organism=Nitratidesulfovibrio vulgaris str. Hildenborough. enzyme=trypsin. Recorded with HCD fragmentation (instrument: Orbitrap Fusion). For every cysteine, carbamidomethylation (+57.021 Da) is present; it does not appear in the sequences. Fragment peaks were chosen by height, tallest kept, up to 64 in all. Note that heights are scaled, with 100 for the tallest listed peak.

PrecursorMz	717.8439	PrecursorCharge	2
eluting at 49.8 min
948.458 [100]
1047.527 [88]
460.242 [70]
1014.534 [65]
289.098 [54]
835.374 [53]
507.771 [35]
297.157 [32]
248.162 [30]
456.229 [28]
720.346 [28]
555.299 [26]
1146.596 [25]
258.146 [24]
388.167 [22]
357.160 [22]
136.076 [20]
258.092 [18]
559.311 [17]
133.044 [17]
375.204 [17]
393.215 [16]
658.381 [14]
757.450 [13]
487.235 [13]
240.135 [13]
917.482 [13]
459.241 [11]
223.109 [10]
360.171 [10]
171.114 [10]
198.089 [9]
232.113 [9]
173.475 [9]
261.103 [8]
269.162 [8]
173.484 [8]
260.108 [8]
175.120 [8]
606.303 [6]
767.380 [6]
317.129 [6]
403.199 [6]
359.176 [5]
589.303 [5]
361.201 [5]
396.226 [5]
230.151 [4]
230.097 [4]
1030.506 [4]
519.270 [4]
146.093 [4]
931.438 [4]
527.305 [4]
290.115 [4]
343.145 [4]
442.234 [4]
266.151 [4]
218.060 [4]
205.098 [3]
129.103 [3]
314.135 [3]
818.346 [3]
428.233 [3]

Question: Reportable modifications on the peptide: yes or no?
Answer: No reportable modification.

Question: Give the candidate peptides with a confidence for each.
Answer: AGCVVIDNSSAWR
ID confidence: secure

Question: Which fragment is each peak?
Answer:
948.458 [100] y8
1047.527 [88] y9
460.242 [70] unknown
1014.534 [65] unknown
289.098 [54] b3
835.374 [53] y7
507.771 [35] unknown
297.157 [32] unknown
248.162 [30] unknown
456.229 [28] unknown
720.346 [28] y6
555.299 [26] unknown
1146.596 [25] y10
258.146 [24] unknown
388.167 [22] b4
357.160 [22] unknown
136.076 [20] unknown
258.092 [18] unknown
559.311 [17] unknown
133.044 [17] immonium C(cam)
375.204 [17] unknown
393.215 [16] unknown
658.381 [14] unknown
757.450 [13] unknown
487.235 [13] b5
240.135 [13] unknown
917.482 [13] unknown
459.241 [11] a5
223.109 [10] unknown
360.171 [10] a4
171.114 [10] unknown
198.089 [9] unknown
232.113 [9] unknown
173.475 [9] unknown
261.103 [8] a3
269.162 [8] unknown
173.484 [8] unknown
260.108 [8] unknown
175.120 [8] y1
606.303 [6] y5
767.380 [6] unknown
317.129 [6] int. GCV
403.199 [6] unknown
359.176 [5] int. CVV
589.303 [5] unknown
361.201 [5] y2
396.226 [5] unknown
230.151 [4] unknown
230.097 [4] unknown
1030.506 [4] y9-NH3
519.270 [4] y4
146.093 [4] unknown
931.438 [4] y8-NH3
527.305 [4] unknown
290.115 [4] unknown
343.145 [4] unknown
442.234 [4] int. VIDN
266.151 [4] unknown
218.060 [4] unknown
205.098 [3] unknown
129.103 [3] unknown
314.135 [3] unknown
818.346 [3] y7-NH3
428.233 [3] unknown
Probably co-isolated: LGSYPCVVVPDTK (2+), giving b2 171.114, y2 248.162, b3 258.146, y4 460.242, y5 559.311, y6 658.381, y7 757.450, y8 917.482, y9 1014.534